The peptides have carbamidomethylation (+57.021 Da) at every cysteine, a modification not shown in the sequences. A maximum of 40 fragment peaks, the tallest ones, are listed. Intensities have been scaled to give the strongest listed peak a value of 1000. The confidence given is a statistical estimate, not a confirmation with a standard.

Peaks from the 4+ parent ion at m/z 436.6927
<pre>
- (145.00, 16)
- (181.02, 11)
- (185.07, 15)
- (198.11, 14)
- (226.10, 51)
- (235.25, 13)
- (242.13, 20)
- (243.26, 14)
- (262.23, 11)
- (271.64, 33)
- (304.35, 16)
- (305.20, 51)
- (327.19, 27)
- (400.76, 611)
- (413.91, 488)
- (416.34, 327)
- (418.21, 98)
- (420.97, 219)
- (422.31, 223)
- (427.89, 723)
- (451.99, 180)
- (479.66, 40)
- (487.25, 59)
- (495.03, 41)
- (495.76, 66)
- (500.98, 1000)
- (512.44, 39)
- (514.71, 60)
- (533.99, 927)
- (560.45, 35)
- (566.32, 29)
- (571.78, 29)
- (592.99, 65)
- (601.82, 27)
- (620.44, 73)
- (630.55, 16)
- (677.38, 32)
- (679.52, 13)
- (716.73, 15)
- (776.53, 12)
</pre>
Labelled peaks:
| m/z | ion |
|---|---|
| 242.13 | y2 |
| 427.89 | y4 |
| 271.64 | y6(2+) |
| 514.71 | y10(2+) |
| 571.78 | y11(2+) |
| 620.44 | y12(2+) |
| 413.91 | y12(3+) |
| 677.38 | y13(2+) |
| 451.99 | y13(3+) |
| 500.98 | y14(3+) |
| 416.34 | b8(2+) |
| 601.82 | b11(2+) |
| 420.97 | b12(3+) |
| 226.10 | b3-18 |
| 487.25 | b5-18 |
Sequences that fit:
1. GSVM(ox)NPNDHPHGGGEGR(+10)	99%
Precursor mass error: -0.1 ppm | Explained intensity: 58% | Cleavages seen: 10 of 16 | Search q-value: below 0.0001 | Species: Staphylococcus aureus | Precursor neutral mass: 1742.742 Da

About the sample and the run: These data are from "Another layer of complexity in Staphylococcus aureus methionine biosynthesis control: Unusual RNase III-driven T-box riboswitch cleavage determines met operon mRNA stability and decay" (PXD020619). Sampled organism(s): Staphylococcus aureus subsp. aureus str. Newman. Experimental condition: strain: Newman; material: cells; medium: chemically defined medium without methionine; treatment: methionine addition after methionine deprivation; dose: 10 mM methionine. Digested with trypsin. Low-resolution MS/MS; allow 0.5 m/z on fragment masses.